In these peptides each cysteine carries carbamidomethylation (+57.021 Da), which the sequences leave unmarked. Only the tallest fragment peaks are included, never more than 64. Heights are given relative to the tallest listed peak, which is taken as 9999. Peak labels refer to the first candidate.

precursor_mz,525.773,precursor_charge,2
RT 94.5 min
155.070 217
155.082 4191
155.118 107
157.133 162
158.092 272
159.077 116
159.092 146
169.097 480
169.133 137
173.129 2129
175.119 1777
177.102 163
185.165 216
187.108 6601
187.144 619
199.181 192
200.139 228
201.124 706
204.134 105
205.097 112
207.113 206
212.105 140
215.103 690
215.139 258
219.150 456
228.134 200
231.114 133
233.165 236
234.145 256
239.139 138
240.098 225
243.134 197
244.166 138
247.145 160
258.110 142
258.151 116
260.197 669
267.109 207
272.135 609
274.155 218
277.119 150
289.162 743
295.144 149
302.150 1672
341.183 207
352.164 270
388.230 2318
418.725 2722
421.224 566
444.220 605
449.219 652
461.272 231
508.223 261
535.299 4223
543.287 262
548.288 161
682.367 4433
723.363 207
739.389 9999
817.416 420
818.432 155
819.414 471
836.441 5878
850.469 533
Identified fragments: 175.119 [y1 +R], 289.162 [y2 +N], 388.230 [y3 +V], 535.299 [y4 +F], 682.367 [y5 +F], 739.389 [y6 +G], 836.441 [y7 +P], 418.725 [y7 2+], 215.103 [b2 +DV], 158.092 [y1-NH3], 272.135 [y2-NH3], 819.414 [y7-NH3], 187.108 [a2], 155.082 [PG internal], 177.102 [GF-CO internal], 205.097 [GF internal], 219.150 [FV-CO internal], 247.145 [FV internal], 295.144 [FF internal], 302.150 [PGF internal], 352.164 [GFF internal], 449.219 [PGFF internal], 548.288 [PGFFV internal]
Peptide candidates:
  DVPGFFVNR (99%)
PTMs: none | Calculated monoisotopic mass: 1049.5294 Da | Matched intensity: 79% | Bond coverage: 7 of 8 | Residues the ladder does not order: D1-V2

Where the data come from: The digesting enzyme was trypsin. The instrument was Q Exactive.